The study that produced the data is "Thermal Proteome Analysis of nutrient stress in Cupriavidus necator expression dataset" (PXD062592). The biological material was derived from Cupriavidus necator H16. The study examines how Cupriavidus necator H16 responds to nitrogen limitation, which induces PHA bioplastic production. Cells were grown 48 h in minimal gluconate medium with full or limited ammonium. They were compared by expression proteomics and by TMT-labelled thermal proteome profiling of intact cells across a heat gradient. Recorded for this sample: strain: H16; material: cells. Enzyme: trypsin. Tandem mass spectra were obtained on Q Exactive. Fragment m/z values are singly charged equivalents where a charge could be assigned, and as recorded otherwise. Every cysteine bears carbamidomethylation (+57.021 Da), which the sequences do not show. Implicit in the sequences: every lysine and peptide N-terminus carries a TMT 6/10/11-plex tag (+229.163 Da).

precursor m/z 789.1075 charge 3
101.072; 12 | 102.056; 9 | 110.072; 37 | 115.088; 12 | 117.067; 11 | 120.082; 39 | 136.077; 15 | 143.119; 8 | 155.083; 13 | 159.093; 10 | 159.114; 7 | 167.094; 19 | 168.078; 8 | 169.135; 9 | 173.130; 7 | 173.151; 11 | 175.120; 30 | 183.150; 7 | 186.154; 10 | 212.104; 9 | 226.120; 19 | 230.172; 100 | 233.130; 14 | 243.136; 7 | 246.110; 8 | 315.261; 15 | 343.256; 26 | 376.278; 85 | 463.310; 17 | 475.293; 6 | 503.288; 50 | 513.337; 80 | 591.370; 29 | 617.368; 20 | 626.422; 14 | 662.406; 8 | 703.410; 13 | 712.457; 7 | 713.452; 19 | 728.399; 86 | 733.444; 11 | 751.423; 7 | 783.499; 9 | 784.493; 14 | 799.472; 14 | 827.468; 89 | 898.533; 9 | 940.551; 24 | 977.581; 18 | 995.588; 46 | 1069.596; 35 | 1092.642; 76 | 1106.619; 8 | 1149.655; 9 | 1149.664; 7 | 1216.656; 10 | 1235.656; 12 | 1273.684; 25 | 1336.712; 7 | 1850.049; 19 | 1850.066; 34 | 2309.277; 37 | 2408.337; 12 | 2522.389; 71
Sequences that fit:
1) ICPQVIEFGPPNASIHK, probability 99%
Formula: C102[13C]8H175N25[15N]2O28S
Error: -1.0 ppm
Source protein: Succinyl-diaminopimelate desuccinylase (dapE, Q0KA02)
Position in protein: 341-357
Precursor neutral mass: 2364.301 Da
Order not shown by the fragments: P3-Q4
Annotation:
101.072; 12 (immonium Q) | 102.056; 9 (immonium E) | 110.072; 37 (immonium H) | 115.088; 12 (unknown) | 117.067; 11 (unknown) | 120.082; 39 (immonium F) | 136.077; 15 (unknown) | 143.119; 8 (unknown) | 155.083; 13 (internal-GP) | 159.093; 10 (unknown) | 159.114; 7 (unknown) | 167.094; 19 (unknown) | 168.078; 8 (unknown) | 169.135; 9 (unknown) | 173.130; 7 (unknown) | 173.151; 11 (unknown) | 175.120; 30 (unknown) | 183.150; 7 (unknown) | 186.154; 10 (unknown) | 212.104; 9 (internal-PN) | 226.120; 19 (internal-PQ) | 230.172; 100 (intact tag) | 233.130; 14 (unknown) | 243.136; 7 (internal-IE) | 246.110; 8 (unknown) | 315.261; 15 (a1) | 343.256; 26 (b1) | 376.278; 85 (y1) | 463.310; 17 (unknown) | 475.293; 6 (a2) | 503.288; 50 (b2) | 513.337; 80 (y2) | 591.370; 29 (unknown) | 617.368; 20 (unknown) | 626.422; 14 (y3) | 662.406; 8 (unknown) | 703.410; 13 (unknown) | 712.457; 7 (unknown) | 713.452; 19 (y4) | 728.399; 86 (b4) | 733.444; 11 (unknown) | 751.423; 7 (unknown) | 783.499; 9 (unknown) | 784.493; 14 (y5) | 799.472; 14 (a5) | 827.468; 89 (b5) | 898.533; 9 (y6) | 940.551; 24 (b6) | 977.581; 18 (y7-H2O) | 995.588; 46 (y7) | 1069.596; 35 (b7) | 1092.642; 76 (y8) | 1106.619; 8 (unknown) | 1149.655; 9 (y9) | 1149.664; 7 (unknown) | 1216.656; 10 (b8) | 1235.656; 12 (unknown) | 1273.684; 25 (b9) | 1336.712; 7 (unknown) | 1850.049; 19 (unknown) | 1850.066; 34 (unknown) | 2309.277; 37 (unknown) | 2408.337; 12 (unknown) | 2522.389; 71 (unknown)